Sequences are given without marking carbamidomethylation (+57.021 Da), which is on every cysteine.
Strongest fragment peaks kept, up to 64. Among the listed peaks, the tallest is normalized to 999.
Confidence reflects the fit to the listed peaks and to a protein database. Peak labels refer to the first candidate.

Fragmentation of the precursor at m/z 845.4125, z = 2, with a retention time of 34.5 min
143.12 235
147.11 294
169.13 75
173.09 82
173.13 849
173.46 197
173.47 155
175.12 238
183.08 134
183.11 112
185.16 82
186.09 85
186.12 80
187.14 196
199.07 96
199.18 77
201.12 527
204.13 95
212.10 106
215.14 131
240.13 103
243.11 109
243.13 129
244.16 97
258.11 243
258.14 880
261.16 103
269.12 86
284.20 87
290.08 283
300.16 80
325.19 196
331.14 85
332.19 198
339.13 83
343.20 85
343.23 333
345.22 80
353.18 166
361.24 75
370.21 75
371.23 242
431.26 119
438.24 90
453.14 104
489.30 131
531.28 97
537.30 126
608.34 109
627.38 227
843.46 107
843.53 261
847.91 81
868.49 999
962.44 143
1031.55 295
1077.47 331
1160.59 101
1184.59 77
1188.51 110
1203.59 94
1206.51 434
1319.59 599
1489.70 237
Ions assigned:
| m/z | ion |
|---|---|
| 258.14 | b3 |
| 173.13 | a2 |
| 1319.59 | y11 |
| 201.12 | b2 |
| 1206.51 | y10 |
| 343.23 | y3-H2O |
| 1077.47 | y9 |
| 147.11 | y1 |
| 371.23 | b4 |
| 1489.70 | y13 |
| 187.14 | internal-TI-CO |
| 325.19 | internal-QTI-H2O |
| 962.44 | y8 |
| 215.14 | internal-TI |
| 489.30 | y4 |
| 243.13 | internal-IE |
| 183.11 | b2-H2O |
| 1188.51 | y10-H2O |
| 240.13 | b3-H2O |
| 284.20 | internal-GII |
| 343.20 | internal-QTI |
| 361.24 | y3 |
Proposed peptides:
* TVGIIEDNDEDQTIK: 0.99
Modifications: none
Error: -0.0 ppm
Backbone bonds with an ion: 9 of 14

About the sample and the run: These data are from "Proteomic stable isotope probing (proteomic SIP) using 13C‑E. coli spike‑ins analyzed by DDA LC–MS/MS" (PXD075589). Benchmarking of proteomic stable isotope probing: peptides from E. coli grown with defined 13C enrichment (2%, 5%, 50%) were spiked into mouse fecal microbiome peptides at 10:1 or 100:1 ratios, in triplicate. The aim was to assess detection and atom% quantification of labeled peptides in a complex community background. Experimental condition: organism: mouse gut microbiome with Escherichia coli spike-in; material: feces peptides spiked with E. coli peptides; treatment: 13C-labeled E. coli peptide spike-in; dose: 2 atom% 13C. Proteins were cut into peptides with trypsin. Fragmentation: HCD; instrument: Orbitrap Fusion.